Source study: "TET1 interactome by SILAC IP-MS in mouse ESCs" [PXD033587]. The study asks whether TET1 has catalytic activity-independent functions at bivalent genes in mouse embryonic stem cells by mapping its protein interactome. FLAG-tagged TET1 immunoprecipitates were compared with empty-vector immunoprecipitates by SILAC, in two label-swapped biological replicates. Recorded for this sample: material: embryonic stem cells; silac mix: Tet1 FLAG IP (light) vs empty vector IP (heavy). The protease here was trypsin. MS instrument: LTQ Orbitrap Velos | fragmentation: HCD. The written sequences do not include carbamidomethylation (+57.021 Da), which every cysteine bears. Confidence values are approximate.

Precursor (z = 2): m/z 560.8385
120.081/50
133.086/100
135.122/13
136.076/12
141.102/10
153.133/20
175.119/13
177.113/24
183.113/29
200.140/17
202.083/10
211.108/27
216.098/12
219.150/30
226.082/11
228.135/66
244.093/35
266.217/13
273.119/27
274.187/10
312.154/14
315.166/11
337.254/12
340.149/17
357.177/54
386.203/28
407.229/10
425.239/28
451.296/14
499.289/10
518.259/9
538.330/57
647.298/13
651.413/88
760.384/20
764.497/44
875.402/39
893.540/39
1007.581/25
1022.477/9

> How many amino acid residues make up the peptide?
The peptide has 10 residues.

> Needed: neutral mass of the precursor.
(m/z − 1.00728) × 2 = 1119.662 Da.

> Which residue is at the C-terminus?
Lysine, i.e. K.

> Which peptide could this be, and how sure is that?
INEILSNALK[+6.0201]
Confidence: high, 99%

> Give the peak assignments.
135.122: y1-H2O, 153.133: y1, 200.140: a2, 202.083: int SN, 211.108: b2-NH3, 216.098: int NE-CO, 226.082: int NE-H2O, 228.135: b2, 244.093: int NE, 266.217: y2, 273.119: int SNA, 315.166: int LSN, 337.254: y3, 340.149: b3-NH3, 357.177: b3, 386.203: int LSNA, 451.296: y4, 538.330: y5, 651.413: y6, 764.497: y7, 893.540: y8, 1007.581: y9

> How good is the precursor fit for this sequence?
The calculated value is m/z 560.8370, and the resulting error is +2.6 ppm.

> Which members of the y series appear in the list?
y1, y2, y3, y4, y5, y6, y7, y8 and y9.

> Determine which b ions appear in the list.
b2 and b3.

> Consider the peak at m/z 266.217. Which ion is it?
The peak at m/z 266.217 is assigned to y2, which represents the last 2 residues (LK), charge 1+.